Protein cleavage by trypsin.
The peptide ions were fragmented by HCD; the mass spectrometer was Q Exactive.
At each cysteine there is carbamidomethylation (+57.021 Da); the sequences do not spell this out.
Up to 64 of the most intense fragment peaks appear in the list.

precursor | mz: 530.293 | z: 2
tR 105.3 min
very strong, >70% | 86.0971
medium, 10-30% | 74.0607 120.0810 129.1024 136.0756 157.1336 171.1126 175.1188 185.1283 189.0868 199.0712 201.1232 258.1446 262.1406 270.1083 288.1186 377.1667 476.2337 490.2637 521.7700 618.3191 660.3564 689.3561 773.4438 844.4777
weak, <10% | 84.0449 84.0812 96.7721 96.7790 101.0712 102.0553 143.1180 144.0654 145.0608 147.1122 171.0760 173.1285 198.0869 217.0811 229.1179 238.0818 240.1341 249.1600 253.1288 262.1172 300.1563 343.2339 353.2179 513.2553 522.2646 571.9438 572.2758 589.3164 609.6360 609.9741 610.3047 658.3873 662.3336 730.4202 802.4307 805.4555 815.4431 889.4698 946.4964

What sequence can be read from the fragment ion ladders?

Precursor (2+) at m/z 530.293: neutral mass 1058.571 Da.

For the y series, read from the C-terminus and start from water plus a proton (19.018):
y1 175.1188: +156.1010 = R
y? 490.2637: +315.1449 = a gap that this step does not resolve
y? 618.3191: +128.0554 = Q
y? 689.3561: +71.0370 = A
y? 889.4698: +200.1137 = tentatively L/I + S, or T + V, order unknown
y? 946.4964: +57.0266 = G
Spacing between the final y ion and MH+: 113.08 = L/I

b ions read from the N-terminal end; the starting point is a proton (1.007):
b2 171.1126: +170.1053 = tentatively A + V, or G + L/I, order unknown
b3 258.1446: +87.0320 = S

From b 258.1446, y 689.3561 and the neutral mass: 113.09 = L/I

Together the steps give LGSLAQ[gap 315.1449]R, with each open stretch written as its mass. L stands for leucine or isoleucine, which have the same mass.

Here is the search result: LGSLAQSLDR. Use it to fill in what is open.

SLD weighs 315.143, for the gap of 315.1449.
Its calculated mass is 1058.572 Da, and the precursor gives 1058.571.

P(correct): 99%
Annotated peaks:
86.0971	immonium L/I
689.3561	y6
175.1188	y1
618.3191	y5
171.1126	b2
490.2637	y4
258.1446	b3
946.4964	y9
143.1180	a2
240.1341	b3-18
84.0449	immonium Q-17
889.4698	y8
101.0712	immonium Q
353.2179	b4-18